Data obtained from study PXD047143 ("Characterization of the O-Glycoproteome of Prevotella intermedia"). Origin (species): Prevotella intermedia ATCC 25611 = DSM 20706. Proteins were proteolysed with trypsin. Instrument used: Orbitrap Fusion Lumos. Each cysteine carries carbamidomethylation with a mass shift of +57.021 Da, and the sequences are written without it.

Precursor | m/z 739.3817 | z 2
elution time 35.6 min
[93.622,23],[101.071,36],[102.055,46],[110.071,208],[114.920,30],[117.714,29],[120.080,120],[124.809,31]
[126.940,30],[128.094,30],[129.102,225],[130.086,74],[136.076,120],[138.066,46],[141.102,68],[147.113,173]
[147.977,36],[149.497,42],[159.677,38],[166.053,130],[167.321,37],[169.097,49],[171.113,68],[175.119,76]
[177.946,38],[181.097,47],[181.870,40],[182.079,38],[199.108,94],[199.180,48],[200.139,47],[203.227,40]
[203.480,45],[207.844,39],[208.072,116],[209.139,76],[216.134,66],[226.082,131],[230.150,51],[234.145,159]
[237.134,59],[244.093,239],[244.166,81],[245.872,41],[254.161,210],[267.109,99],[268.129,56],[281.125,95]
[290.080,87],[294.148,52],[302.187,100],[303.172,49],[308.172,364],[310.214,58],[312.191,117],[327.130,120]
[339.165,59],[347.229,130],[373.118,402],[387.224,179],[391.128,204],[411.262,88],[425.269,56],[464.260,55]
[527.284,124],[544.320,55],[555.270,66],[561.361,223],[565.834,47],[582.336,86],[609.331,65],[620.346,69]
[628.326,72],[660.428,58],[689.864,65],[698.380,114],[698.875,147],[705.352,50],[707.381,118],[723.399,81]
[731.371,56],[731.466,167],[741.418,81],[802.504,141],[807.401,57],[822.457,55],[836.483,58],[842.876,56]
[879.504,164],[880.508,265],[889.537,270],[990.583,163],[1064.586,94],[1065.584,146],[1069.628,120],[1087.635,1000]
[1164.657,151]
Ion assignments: 147.113 is y1 +K | 234.145 is y2 +S | 347.229 is y3 +L | 561.361 is y5 +TL | 660.428 is y6 +V | 731.466 is y7 +A | 802.504 is y8 +A | 889.537 is y9 +S | 990.583 is y10 +T | 1087.635 is y11 +P | 544.320 is y11^2 | 244.093 is b2 +EN | 391.128 is b3 +M[+15.9949] | 129.102 is y1-H2O | 130.086 is y1-NH3 | 216.134 is y2-H2O | 1069.628 is y11-H2O | 609.331 is y12-NH3^2 | 226.082 is b2-H2O | 327.130 is b3-CH4SO | 373.118 is b3-H2O | 102.055 is a1 | 707.381 is parent-CH4SO^2 | 527.284 is internal PTSAAV
Leading candidate: ENM[+15.9949]PTSAAVTLLSK (0.99)
Modified residues: oxidation on M3 | Molecular formula: C62H108N16O23S | Cleavages seen: 11 of 13 | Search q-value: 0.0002 | Observed mass: 1476.749 Da